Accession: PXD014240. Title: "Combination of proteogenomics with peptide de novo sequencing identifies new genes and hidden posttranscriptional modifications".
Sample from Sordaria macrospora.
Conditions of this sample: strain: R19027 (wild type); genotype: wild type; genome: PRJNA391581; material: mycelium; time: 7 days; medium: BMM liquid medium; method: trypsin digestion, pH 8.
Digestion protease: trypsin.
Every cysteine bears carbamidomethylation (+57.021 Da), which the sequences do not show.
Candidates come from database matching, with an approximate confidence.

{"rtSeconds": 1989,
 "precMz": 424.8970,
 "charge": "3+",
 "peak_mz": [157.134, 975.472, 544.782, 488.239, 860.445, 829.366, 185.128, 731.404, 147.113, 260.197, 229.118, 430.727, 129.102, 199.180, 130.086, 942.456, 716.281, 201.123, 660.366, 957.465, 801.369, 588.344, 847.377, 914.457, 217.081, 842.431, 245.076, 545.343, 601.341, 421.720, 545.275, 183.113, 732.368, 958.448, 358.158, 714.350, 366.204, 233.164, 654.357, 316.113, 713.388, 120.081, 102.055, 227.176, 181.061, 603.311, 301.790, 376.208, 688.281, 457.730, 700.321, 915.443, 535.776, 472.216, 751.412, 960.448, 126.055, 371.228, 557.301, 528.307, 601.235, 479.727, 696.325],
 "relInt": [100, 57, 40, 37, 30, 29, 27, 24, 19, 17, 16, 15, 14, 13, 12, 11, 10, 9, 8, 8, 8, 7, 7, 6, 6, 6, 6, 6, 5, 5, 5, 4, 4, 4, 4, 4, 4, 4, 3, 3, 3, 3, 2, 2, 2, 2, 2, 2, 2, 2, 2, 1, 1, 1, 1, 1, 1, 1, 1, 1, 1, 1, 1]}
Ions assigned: y1 +K (147.113), y2 +L (260.197), y4 +RE (545.343), y5 +D (660.366), y6 +A (731.404), y6++ (366.204), y7 +E (860.445), y7++ (430.727), y8 +D (975.472), y8++ (488.239), y9++ +I (544.782), b2 +AL (185.128), y1-H2O (129.102), y1-NH3 (130.086), y3-H2O (371.228), y6-H2O (713.388), y7-H2O (842.431), y7-H2O++ (421.720), y8-H2O (957.465), y8-NH3 (958.448), y8-NH3++ (479.727), y9-H2O++ (535.776), a2 (157.134), internal LI-CO (199.180), internal ID-CO (201.123), internal DE-CO (217.081), internal LI (227.176), internal ID (229.118), internal DE (245.076), internal DEA (316.113), internal IDE (358.158), internal EADR (472.216), imm. E (102.055)
Leading candidate: ALIDEADRELK (0.99)
Chemical formula: C54H93N15O20; Bond coverage: 8 of 10; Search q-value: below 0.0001; Protein: Uncharacterized protein (SMACR_01469, A0A8S8ZTA1); Position in protein: 529-539; Observed mass: 1271.669 Da; Order not fixed by the main ion series: A1-L2, R8-E9